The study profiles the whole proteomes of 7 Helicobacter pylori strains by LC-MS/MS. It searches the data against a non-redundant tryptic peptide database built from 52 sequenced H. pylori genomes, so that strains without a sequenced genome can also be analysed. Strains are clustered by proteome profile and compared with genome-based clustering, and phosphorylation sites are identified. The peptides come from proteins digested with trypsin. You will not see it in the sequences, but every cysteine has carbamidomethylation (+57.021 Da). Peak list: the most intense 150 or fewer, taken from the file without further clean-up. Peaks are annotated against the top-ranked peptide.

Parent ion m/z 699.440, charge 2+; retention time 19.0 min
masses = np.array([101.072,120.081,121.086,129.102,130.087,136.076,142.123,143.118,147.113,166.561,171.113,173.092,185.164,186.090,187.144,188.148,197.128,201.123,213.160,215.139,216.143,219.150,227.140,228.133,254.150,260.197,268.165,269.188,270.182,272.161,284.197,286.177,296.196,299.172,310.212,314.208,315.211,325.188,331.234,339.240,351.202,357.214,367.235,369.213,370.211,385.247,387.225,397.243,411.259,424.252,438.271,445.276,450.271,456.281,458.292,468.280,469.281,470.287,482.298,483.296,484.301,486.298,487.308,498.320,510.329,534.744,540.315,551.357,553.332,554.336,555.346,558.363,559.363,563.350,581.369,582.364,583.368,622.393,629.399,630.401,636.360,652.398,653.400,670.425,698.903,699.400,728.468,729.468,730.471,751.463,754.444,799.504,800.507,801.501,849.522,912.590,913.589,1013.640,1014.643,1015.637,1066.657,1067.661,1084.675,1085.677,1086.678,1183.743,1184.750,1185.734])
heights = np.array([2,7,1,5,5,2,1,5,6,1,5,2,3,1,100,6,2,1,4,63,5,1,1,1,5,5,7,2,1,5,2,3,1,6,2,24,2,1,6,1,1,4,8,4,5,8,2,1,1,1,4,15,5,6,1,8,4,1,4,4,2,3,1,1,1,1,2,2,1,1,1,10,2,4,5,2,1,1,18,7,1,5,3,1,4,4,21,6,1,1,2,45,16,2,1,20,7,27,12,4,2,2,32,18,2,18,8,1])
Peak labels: 129.102: y1-H2O | 130.087: y1-NH3 | 143.118: internal-VA-CO | 147.113: y1 | 171.113: internal-VA | 173.092: internal-AT | 185.164: internal-LV-CO | 186.090: internal-NA | 187.144: a2 | 188.148: a2 M+1 | 197.128: b2-H2O | 213.160: internal-LV | 215.139: b2 | 216.143: b2 M+1 | 228.133: internal-LN | 254.150: internal-VAT-H2O | 260.197: y2 | 268.165: internal-ATL-H2O | 272.161: internal-VAT | 284.197: internal-LVA | 286.177: internal-ATL | 296.196: b3-H2O | 299.172: internal-ALN | 314.208: b3 | 315.211: b3 M+1 | 331.234: y3 | 357.214: internal-ATLA | 367.235: b4-H2O | 370.211: internal-ALNA | 385.247: b4 | 445.276: y4 | 468.280: b5-H2O | 469.281: b5-H2O M+1 | 470.287: b5-H2O M+2 | 486.298: b5 | 498.320: y10-H2O++ | 558.363: y5 | 559.363: y5 M+1 | 581.369: b6-H2O | 629.399: y6 | 630.401: y6 M+1 | 652.398: b7-H2O | 653.400: b7-H2O M+1 | 728.468: y7 | 729.468: y7 M+1 | 730.471: y7 M+2 | 799.504: y8 | 800.507: y8 M+1 | 912.590: y9 | 913.589: y9 M+1 | 1013.640: y10 | 1014.643: y10 M+1 | 1066.657: y11-H2O | 1067.661: b11 | 1084.675: y11 | 1085.677: y11 M+1 | 1086.678: y11 M+2 | 1183.743: y12 | 1184.750: y12 M+1
Suggested sequence: TLVATLAVALNALK
Match probability: 0.99
Theoretical neutral mass: 1396.8654 Da
Species: Helicobacter pylori